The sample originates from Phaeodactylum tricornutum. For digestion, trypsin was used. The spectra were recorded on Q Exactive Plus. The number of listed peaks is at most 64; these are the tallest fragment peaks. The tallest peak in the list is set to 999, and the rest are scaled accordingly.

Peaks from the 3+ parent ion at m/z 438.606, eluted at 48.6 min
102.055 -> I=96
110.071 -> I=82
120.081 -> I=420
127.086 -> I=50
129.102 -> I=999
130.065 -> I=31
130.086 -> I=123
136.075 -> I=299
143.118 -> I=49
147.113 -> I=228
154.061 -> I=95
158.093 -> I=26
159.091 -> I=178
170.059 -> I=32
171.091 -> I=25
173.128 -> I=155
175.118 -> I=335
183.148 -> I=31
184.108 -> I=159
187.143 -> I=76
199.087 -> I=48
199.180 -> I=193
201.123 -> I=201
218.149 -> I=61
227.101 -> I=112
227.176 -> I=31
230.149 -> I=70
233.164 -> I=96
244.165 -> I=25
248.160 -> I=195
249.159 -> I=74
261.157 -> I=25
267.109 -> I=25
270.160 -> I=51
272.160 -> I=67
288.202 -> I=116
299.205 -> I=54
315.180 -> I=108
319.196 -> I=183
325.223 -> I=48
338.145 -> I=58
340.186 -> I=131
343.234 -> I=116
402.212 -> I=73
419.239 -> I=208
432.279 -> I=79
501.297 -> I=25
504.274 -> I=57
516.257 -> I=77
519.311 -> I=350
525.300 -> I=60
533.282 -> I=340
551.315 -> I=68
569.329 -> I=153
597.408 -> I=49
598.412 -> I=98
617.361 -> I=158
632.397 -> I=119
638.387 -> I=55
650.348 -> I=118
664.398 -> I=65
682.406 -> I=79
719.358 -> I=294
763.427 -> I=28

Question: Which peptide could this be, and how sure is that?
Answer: KTIPELISLATK, probability 99%

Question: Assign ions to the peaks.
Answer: 147.113 y1, 248.160 y2, 319.196 y3, 432.279 y4, 519.311 y5, 632.397 y6, 230.149 b2, 343.234 b3, 569.329 b5, 682.406 b6, 129.102 y1-H2O, 130.086 y1-NH3, 501.297 y5-H2O, 325.223 b3-H2O, 551.315 b5-H2O, 664.398 b6-H2O, 272.160 int(SLA), 340.186 int(IPE), 102.055 Imm-E

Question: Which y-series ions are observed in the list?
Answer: y1, y2, y3, y4, y5 and y6.

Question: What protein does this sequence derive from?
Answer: Glutathione peroxidase (PHATRDRAFT_50476, B7GE81), residues 217 to 228.